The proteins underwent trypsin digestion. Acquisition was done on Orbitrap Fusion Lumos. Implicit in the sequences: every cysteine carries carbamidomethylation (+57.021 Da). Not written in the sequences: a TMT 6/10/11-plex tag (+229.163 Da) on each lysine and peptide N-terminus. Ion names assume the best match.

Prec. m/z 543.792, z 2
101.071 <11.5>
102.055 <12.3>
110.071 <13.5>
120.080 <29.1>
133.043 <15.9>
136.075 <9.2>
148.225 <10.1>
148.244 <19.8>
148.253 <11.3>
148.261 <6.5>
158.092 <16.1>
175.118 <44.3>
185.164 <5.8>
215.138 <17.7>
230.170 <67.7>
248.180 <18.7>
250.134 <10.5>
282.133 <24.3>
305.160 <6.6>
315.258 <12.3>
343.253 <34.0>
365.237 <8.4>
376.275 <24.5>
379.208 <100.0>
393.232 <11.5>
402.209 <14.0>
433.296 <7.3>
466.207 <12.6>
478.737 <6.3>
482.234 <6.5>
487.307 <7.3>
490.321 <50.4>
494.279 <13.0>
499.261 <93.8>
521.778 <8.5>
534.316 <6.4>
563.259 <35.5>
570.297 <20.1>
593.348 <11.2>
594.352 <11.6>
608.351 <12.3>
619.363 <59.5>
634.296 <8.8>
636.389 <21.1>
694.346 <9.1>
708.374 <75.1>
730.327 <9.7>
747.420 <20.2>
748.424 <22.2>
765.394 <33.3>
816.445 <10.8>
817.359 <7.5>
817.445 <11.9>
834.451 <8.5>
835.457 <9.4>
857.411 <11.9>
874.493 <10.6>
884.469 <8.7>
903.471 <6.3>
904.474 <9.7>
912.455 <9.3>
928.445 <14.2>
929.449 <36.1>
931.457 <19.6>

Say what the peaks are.
379.208 -> y3 | 708.374 -> b4 | 230.170 -> whole tag | 175.118 -> y1 | 765.394 -> b5 | 120.080 -> imm(F) | 158.092 -> y1-NH3 | 494.279 -> b2 | 393.232 -> b1 | 593.348 -> b3 | 912.455 -> b6 | 136.075 -> imm(Y) | 694.346 -> y6 | 884.469 -> a6 | 365.237 -> a1 | 305.160 -> y2-NH3

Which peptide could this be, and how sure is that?
1. YTVDGFR: 99%

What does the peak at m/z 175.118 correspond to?
The ion y1 accounts for m/z 175.118: the last residue (R), charge 1+.